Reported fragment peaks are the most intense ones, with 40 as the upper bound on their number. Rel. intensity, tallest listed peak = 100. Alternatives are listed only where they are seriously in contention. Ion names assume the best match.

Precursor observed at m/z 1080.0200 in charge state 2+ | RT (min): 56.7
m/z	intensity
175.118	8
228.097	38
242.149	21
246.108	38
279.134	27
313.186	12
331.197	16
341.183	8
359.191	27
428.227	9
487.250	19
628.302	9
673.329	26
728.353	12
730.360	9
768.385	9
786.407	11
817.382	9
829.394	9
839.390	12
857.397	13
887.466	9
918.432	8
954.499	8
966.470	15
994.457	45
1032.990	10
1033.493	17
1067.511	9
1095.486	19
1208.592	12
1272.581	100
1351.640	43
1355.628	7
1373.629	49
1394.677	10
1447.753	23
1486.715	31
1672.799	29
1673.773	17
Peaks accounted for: y11+ at 1272.581, y12+ at 1373.629, b3-H2O+ at 228.097, b3+ at 246.108, b14+ at 1486.715, y14+ at 1672.799, y2+ at 279.134, b4+ at 359.191, b6+ at 673.329, internal LQ at 242.149, b5+ at 487.250, a4+ at 331.197, internal ALQ at 313.186, b7+ at 786.407, y7+ at 817.382, internal LQW at 428.227, b8+ at 887.466, y8+ at 918.432, b4-H2O+ at 341.183, y12-H2O+ at 1355.628
Hits:
1. SSALQWLTPEQTSGKEHPY - 0.99
Modified residues: none; Chemical formula: C96H143N25O32; Precursor error: -3.5 ppm; Organism: Homo sapiens; Observed mass: 2158.025 Da

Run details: The sample was taken from Homo sapiens. Ion dissociation was performed by HCD.